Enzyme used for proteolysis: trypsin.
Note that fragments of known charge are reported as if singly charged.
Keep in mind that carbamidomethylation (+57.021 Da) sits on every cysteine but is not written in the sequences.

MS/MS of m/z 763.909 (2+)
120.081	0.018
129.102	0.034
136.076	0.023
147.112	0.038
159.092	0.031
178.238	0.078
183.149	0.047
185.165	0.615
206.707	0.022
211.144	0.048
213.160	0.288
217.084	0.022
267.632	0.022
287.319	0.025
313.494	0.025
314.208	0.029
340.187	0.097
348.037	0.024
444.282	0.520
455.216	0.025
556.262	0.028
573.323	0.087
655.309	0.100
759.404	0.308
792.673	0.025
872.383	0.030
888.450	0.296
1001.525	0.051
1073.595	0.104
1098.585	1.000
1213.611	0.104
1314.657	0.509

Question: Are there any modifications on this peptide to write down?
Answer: No, none.

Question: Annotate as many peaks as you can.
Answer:
147.112 y1
444.282 y4
573.323 y5
759.404 y6
888.450 y7
1001.525 y8
1098.585 y9
1213.611 y10
1314.657 y11
213.160 b2
314.208 b3
129.102 y1-H2O
185.165 a2
183.149 int(PL-CO)
211.144 int(PL)
217.084 int(TD)
340.187 int(PLE)
455.216 int(DPLE)
655.309 int(PLEWE)
159.092 imm. W

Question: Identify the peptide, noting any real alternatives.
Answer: VITDPLEWEPSLK, probability 99%

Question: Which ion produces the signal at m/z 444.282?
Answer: The peak at m/z 444.282 comes from y4, that is, the last 4 residues (PSLK), charge 1+.